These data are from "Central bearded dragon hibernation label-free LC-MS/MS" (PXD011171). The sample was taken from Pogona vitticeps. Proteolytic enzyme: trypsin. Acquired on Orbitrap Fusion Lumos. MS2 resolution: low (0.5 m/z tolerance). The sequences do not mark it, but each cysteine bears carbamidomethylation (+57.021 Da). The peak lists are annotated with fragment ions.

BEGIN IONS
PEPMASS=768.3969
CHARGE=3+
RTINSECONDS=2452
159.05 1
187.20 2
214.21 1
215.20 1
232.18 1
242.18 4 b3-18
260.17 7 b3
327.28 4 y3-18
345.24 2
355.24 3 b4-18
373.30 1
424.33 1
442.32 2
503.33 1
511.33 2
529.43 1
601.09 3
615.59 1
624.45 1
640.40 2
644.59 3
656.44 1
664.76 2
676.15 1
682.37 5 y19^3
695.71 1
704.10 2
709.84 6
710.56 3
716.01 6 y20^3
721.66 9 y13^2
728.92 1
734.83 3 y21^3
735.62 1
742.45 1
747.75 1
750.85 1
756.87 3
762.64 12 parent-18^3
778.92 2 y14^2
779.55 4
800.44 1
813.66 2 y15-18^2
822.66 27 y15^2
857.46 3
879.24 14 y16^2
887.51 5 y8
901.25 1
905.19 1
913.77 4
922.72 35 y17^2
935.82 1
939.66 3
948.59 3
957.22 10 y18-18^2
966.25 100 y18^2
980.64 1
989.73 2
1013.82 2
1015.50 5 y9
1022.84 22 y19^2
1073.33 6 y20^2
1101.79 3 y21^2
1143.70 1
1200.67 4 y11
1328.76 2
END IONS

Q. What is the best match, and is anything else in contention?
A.
  TGTISSISDLQGKKSCHTGLGR, 99%

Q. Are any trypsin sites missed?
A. Total missed: 2 (after K13 and K14).

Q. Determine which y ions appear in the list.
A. y8, y9, y11, y13, y14, y15, y16, y17, y18, y19, y20 and y21.